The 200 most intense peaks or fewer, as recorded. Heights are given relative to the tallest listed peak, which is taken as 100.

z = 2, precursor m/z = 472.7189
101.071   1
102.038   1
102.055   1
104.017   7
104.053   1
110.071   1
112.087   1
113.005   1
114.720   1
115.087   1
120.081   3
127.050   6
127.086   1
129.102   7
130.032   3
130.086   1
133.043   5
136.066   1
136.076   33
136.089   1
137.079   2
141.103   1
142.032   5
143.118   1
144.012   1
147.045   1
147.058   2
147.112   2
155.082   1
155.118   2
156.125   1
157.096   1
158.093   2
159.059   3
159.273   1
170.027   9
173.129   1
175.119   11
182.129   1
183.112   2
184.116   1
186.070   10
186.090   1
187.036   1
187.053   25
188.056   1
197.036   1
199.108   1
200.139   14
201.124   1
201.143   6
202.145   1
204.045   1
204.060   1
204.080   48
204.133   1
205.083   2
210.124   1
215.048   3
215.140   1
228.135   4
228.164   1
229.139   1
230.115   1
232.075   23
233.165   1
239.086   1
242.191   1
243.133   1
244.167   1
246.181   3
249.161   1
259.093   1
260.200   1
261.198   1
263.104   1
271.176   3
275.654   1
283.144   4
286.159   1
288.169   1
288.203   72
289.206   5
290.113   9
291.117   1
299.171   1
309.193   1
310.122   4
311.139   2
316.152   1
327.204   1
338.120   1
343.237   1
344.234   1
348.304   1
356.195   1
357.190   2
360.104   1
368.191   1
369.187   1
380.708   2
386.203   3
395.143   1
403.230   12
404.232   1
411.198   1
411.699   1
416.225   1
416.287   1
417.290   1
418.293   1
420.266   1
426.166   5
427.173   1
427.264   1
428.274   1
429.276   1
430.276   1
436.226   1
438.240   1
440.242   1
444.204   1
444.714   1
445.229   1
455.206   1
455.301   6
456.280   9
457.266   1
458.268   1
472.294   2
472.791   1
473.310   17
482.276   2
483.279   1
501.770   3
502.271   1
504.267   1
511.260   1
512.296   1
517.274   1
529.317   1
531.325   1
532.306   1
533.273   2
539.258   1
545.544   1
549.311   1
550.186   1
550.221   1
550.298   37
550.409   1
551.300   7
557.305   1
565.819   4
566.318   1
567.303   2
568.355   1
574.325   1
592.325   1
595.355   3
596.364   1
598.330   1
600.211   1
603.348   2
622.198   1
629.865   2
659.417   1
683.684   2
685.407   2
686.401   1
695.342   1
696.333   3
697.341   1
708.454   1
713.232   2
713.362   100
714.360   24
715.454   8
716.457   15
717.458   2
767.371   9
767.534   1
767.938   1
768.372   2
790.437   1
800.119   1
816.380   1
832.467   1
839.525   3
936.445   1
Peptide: GC[+71.0371]YFDLR, probability 90%
Modifications: propionamide on C2 | Calculated monoisotopic mass: 943.4222 Da | Matched intensity: 56% | Bond coverage: 6 of 6 | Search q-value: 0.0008 | From protein: Alanine--glyoxylate transaminase (Amuc_0703, B2UQ05) | Protein positions: 215-221 | Taxon: Akkermansia muciniphila | Precursor neutral mass: 943.423 Da | Order not fixed by the main ion series: none
Marked peaks: 713.362 y5; 288.203 y2; 204.080 a2; 550.298 y4; 136.076 imm(Y); 714.360 y5 13C; 232.075 b2; 403.230 y3; 175.119 y1; 551.300 y4 13C; 289.206 y2 13C; 426.166 YFD internal; 283.144 YF-CO internal; 271.176 y2-NH3; 120.081 imm(F); 386.203 y3-NH3; 696.333 y5-NH3; 158.093 y1-NH3; 533.273 y4-NH3; 311.139 YF internal; 137.079 imm(Y) 13C; 205.083 a2 13C; 404.232 y3 13C; 444.204 y6 2+; 697.341 y5-NH3 13C; 395.143 b3; 427.173 YFD internal 13C; 600.211 C[+71.0371]YFD internal; 263.104 FD internal; 112.087 imm(R-NH3); 275.654 y4 2+

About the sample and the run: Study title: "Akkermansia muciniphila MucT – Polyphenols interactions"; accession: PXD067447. In terms of species, the sample is from Akkermansia muciniphila ATCC BAA-835. Experimental condition: strain: MucT (ATCC BAA-835); material: cells; medium: basal medium; treatment: vehicle control; time: 21 h. For digestion, trypsin was used. Acquisition: HCD on Orbitrap Exploris 480.